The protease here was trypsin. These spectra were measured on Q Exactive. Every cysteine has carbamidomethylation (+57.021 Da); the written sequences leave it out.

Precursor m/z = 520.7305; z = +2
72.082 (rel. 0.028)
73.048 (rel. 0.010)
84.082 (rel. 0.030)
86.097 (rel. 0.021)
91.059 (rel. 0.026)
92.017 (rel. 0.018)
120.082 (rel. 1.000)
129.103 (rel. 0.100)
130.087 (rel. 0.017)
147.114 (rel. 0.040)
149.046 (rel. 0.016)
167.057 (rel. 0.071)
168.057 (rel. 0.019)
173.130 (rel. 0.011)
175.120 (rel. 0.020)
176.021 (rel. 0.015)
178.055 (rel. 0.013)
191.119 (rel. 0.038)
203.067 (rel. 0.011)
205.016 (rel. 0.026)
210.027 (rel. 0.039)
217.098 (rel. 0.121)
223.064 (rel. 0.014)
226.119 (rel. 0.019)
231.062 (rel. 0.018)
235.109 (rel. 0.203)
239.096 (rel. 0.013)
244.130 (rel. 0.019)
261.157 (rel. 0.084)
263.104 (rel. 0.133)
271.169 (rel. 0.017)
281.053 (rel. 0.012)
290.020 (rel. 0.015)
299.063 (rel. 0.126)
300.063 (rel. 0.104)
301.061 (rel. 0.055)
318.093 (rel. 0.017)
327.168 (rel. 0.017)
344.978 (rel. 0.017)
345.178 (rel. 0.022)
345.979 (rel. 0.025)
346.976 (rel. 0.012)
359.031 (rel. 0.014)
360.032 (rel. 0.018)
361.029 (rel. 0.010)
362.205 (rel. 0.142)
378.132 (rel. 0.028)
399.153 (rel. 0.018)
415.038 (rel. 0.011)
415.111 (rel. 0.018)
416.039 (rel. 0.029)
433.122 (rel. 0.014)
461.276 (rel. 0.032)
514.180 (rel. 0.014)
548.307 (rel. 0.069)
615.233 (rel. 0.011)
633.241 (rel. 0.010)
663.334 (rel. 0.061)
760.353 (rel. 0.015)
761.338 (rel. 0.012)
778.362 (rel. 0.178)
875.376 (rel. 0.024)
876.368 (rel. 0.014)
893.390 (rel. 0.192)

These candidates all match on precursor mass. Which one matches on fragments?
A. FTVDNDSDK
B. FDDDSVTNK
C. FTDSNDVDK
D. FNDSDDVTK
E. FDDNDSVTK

Choice B (FDDDSVTNK). Matched b and y ions per candidate: 2 for A, 10 for B, 2 for C, 2 for D and 6 for E.

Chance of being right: 0.99
Matched peaks: F immonium 120.082; a(2) 235.109; y(8) 893.390; y(7) 778.362; y(3) 362.205; b(2) 263.104; y(1)-H2O 129.103; y(2) 261.157; y(5) 548.307; y(6) 663.334; y(1) 147.114; y(4) 461.276; K-NH3 immonium 84.082; b(3) 378.132; V immonium 72.082; y(8)-H2O 875.376; y(3)-NH3 345.178; y(2)-NH3 244.130; DD internal 231.062; y(1)-NH3 130.087; DDS internal 318.093; y(7)-H2O 760.353; DDDS internal 433.122; y(8)-NH3 876.368; y(7)-NH3 761.338; DS internal 203.067